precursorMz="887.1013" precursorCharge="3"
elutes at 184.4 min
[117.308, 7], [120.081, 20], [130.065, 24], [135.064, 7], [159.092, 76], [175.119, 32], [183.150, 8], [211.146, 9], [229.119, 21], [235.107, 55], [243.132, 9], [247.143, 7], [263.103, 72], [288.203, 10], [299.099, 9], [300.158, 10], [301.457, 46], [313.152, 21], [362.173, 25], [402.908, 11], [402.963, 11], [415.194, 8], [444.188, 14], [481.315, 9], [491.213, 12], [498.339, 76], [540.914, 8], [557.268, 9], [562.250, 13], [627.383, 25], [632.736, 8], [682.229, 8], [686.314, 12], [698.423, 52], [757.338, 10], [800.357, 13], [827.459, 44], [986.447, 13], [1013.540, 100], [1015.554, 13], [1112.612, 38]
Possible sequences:
1. DFVEAPSQMLENWVWEAEPLLR [firm, 99%]
Modifications: none | Chemical formula: C122H179N29O36S | Error: +1.2 ppm | Matched intensity: 79% | Stretches of unproven order: D1-F2, P6-W13, P19-L20
Identified fragments: y1 at 175.119; y2 at 288.203; y4 at 498.339; y5 at 627.383; y6 at 698.423; y7 at 827.459; y8 at 1013.540; y9 at 1112.612; b2 at 263.103; b3 at 362.173; b4 at 491.213; b5 at 562.250; y4-NH3 at 481.315; a2 at 235.107; int. PL-CO at 183.150; int. PL at 211.146; int. VE at 229.119; int. LE at 243.132; int. FV at 247.143; int. VEA at 300.158; int. PSQ at 313.152; int. PSQM at 444.188; int. PSQMLE at 686.314; imm(F) at 120.081; imm(W) at 159.092

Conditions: The sample was obtained from Sus scrofa domesticus. Protease used: trypsin. Measured on Q Exactive HF (HCD).